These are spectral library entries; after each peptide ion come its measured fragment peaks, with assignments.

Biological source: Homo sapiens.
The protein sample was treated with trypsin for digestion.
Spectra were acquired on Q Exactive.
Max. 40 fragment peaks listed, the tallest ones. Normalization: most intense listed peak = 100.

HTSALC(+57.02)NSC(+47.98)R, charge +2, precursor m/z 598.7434
143.118	4	?
162.497	4	?
166.097	7	?
171.077	5	?
175.119	100	y1
183.114	3	?
239.114	38	b2
259.601	3	?
270.078	4	?
290.071	4	?
301.186	29	?
326.113	32	y2
379.171	10	b4-H2O
397.180	8	b4
413.144	26	y3
436.208	5	?
463.237	4	?
482.268	6	?
492.256	5	b5-H2O
493.261	8	?
504.448	4	?
510.163	10	y4-NH3
510.267	18	b5
527.187	12	y4
549.250	5	?
582.362	6	?
670.191	16	y5-NH3
670.302	7	b6
687.222	10	y5
811.368	6	?
873.379	6	?
914.406	10	?
1004.789	5	?
1151.918	6	?
Estimated probability: 90%